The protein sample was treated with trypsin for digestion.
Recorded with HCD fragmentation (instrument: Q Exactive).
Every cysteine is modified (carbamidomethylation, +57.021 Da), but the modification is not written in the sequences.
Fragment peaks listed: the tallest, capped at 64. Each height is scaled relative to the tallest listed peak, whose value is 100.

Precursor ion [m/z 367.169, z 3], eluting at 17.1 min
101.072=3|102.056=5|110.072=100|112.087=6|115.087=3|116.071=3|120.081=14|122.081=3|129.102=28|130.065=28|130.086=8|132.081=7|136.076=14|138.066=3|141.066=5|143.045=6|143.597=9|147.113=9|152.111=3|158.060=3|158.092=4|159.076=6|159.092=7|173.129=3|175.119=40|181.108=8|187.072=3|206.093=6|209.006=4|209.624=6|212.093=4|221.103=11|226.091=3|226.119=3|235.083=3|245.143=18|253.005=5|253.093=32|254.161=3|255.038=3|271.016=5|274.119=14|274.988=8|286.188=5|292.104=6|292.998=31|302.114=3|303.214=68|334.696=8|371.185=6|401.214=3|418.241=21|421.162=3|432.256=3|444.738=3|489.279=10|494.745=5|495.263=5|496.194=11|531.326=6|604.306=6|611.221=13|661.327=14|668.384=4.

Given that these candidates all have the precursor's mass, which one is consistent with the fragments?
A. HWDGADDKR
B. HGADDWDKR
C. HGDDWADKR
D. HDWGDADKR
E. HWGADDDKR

It is D, HDWGDADKR. Matches (b and y ions) = 8 for A, 5 for B, 8 for C, 12 for D and 5 for E.

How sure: secure
Fragment assignments: 175.119 = y1, 303.214 = y2, 152.111 = y2(2+), 418.241 = y3, 209.624 = y3(2+), 489.279 = y4, 245.143 = y4(2+), 604.306 = y5, 661.327 = y6, 253.093 = b2, 496.194 = b4, 611.221 = b5, 158.092 = y1-17, 286.188 = y2-17, 143.597 = y2-17(2+), 401.214 = y3-17, 235.083 = b2-18, 421.162 = b3-18, 159.076 = DA-28 internal, 187.072 = DA internal, 274.119 = DW-28 internal, 302.114 = DW internal, 110.072 = immonium H, 112.087 = immonium R-17, 159.092 = immonium W